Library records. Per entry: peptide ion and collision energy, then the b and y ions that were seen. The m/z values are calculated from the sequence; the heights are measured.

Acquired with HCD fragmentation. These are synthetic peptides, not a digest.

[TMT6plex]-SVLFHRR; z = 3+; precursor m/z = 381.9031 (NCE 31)
166.114 (3) y2 2+
175.119 (86) y1
234.643 (15) y3 2+
308.177 (9) y4 2+
317.202 (25) b1
331.220 (7) y2
364.719 (6) y5 2+
407.245 (2) b5 2+
414.254 (8) y6 2+
416.271 (100) b2
468.279 (13) y3
485.295 (24) b6 2+
529.355 (82) b3
615.347 (6) y4
676.423 (31) b4
728.431 (2) y5
813.482 (6) b5

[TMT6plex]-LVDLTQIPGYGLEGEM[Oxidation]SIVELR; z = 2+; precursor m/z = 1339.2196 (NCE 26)
175.119 (6) y1
288.203 (10) y2
343.254 (6) b1
417.246 (4) y3
442.323 (9) b2
516.314 (2) y4
557.350 (29) b3
670.434 (10) b4
716.430 (2) y6
771.481 (9) b5
833.411 (1) y15 2+
863.466 (3) y7
899.540 (28) b6
1012.624 (100) b7
1049.530 (6) y9
1109.677 (1) b8
1166.698 (1) b9
1178.572 (1) y10
1291.656 (1) y11
1329.762 (6) b10
1348.678 (5) y12
1628.910 (2) b13
1665.815 (26) y15
1778.899 (2) y16

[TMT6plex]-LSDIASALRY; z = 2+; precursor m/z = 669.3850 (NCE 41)
182.081 (3) y1
338.182 (10) y2
343.254 (29) b1
430.286 (11) b2
451.266 (5) y3
522.303 (6) y4
545.313 (100) b3
578.848 (12) b9 2+
609.336 (5) y5
658.397 (35) b4
680.373 (8) y6
729.434 (28) b5
793.457 (48) y7
816.466 (28) b6
887.504 (19) b7
908.484 (5) y8
995.516 (17) y9
1000.588 (8) b8

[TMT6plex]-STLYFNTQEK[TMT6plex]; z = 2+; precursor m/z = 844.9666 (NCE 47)
317.202 (60) b1
376.276 (28) y1
418.250 (100) b2
505.318 (12) y2
531.334 (61) b3
633.377 (7) y3
694.397 (29) b4
734.425 (4) y4
841.466 (7) b5
848.468 (3) y5
955.509 (4) b6
995.536 (2) y6

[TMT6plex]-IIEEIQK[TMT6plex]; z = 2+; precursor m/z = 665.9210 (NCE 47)
343.254 (100) b1
376.276 (44) y1
456.338 (33) b2
504.334 (28) y2
585.381 (45) b3
617.418 (15) y3
714.424 (47) b4
746.461 (7) y4
827.508 (6) b5
875.504 (7) y5
955.566 (2) b6
988.588 (5) y6

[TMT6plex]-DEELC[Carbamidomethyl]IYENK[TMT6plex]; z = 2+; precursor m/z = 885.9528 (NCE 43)
345.197 (55) b1
376.276 (33) y1
474.240 (55) b2
490.319 (32) y2
603.282 (100) b3
619.361 (19) y3
716.366 (50) b4
782.425 (27) y4
876.397 (76) b5
989.481 (20) b6
1055.539 (7) y6
1152.544 (14) b7

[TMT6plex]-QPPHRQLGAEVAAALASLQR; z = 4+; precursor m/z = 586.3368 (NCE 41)
175.119 (18) y1
303.178 (4) y2
325.189 (1) b6 3+
345.200 (2) b4 2+
358.229 (27) b1
381.891 (4) b8 3+
405.570 (4) b9 3+
415.248 (1) y8 2+
416.262 (5) y3
423.251 (2) b5 2+
448.584 (21) b10 3+
481.607 (8) b11 3+
503.294 (25) y4
505.286 (5) b12 3+
543.822 (3) b7 2+
572.333 (8) b8 2+
574.331 (43) y5
600.341 (1) y12 2+
607.851 (13) b9 2+
672.373 (100) b10 2+
687.415 (24) y6
721.907 (33) b11 2+
723.409 (2) b19 3+
757.425 (30) b12 2+
758.452 (18) y7
792.944 (16) b13 2+
828.463 (6) b14 2+
829.489 (13) y8
900.526 (4) y9

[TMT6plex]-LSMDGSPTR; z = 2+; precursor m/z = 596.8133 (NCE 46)
175.119 (67) y1
259.140 (26) y5 2+
343.254 (32) b1
373.219 (19) y3
430.286 (31) b2
460.251 (4) y4
517.273 (100) y5
561.327 (11) b3
632.300 (7) y6
676.354 (45) b4
733.375 (31) b5
820.407 (16) b6
850.372 (10) y8

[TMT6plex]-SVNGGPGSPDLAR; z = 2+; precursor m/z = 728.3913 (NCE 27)
175.119 (33) y1
246.156 (4) y2
317.202 (22) b1
359.240 (100) y3
416.271 (23) b2
530.314 (20) b3
571.320 (12) y5
587.335 (11) b4
644.357 (24) b5
658.352 (3) y6
715.373 (2) y7
741.409 (2) b6
812.426 (16) y8
869.448 (9) y9
885.463 (35) b8
926.469 (16) y10
1040.512 (29) y11
1097.542 (79) b10
1139.580 (14) y12
1210.627 (7) b11
1281.664 (18) b12

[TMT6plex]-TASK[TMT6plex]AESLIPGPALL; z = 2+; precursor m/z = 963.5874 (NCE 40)
245.186 (11) y2
316.223 (2) y3
331.218 (7) b1
402.255 (6) b2
413.276 (12) y4
470.297 (3) y5
489.287 (4) b3
567.332 (100) b7 2+
623.874 (50) b8 2+
680.416 (17) b9 2+
757.453 (2) b11 2+
846.545 (12) b4
917.582 (9) b5
1046.625 (22) b6
1133.657 (33) b7
1246.741 (17) b8
1359.825 (5) b9

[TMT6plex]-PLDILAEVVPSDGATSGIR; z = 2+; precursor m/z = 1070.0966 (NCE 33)
175.119 (8) y1
440.307 (17) b2
555.334 (100) b3
661.363 (92) y7
668.418 (33) b4
781.502 (33) b5
852.539 (25) b6
960.474 (50) y10
981.582 (33) b7
1059.543 (17) y11
1080.650 (33) b8
1158.611 (17) y12
1179.719 (42) b9
1287.654 (8) y13
1358.691 (17) y14
1471.775 (8) y15
1478.830 (8) b12
1584.859 (17) y16

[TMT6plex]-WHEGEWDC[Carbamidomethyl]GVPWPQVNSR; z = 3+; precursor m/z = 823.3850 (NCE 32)
159.092 (10) imm W
262.151 (1) y2
341.679 (1) b3 2+
350.690 (12) y6 2+
370.190 (3) b4 2+
376.194 (4) y3
416.250 (4) b1
434.711 (14) b5 2+
443.730 (3) y7 2+
475.262 (5) y4
492.257 (9) y8 2+
527.751 (10) b6 2+
553.308 (11) b2
585.264 (37) b7 2+
603.321 (4) y5
665.280 (14) b8 2+
682.351 (11) b3
693.790 (66) b9 2+
700.374 (77) y6
739.372 (3) b4
743.325 (10) b10 2+
868.415 (15) b5
886.453 (7) y7
933.417 (1) b13 2+
983.506 (100) y8
1054.494 (3) b6
1082.574 (1) y9
1139.596 (4) y10
1169.521 (7) b7
1299.626 (2) y11
1386.573 (4) b9
1414.653 (1) y12
1485.642 (5) b10

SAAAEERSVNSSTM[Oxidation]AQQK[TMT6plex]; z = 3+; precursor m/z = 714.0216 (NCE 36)
159.076 (30) b2
230.114 (24) b3
301.151 (8) b4
376.276 (91) y1
504.334 (100) y2
551.760 (12) b11 2+
632.393 (47) y3
703.430 (48) y4
715.337 (17) b7
802.369 (8) b8
901.437 (22) b9
1015.480 (24) b10
1102.512 (16) b11
1189.544 (11) b12
1290.592 (13) b13

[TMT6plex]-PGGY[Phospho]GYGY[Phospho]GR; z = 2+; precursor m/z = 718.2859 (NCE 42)
175.119 (100) y1
232.140 (34) y2
384.244 (23) b2
441.266 (24) b3
475.170 (17) y3
532.192 (36) y4
684.296 (18) b4
695.255 (16) y5
741.317 (36) b5
752.276 (21) y6
904.380 (18) b6
961.402 (28) b7
1052.328 (8) y8
1109.349 (15) y9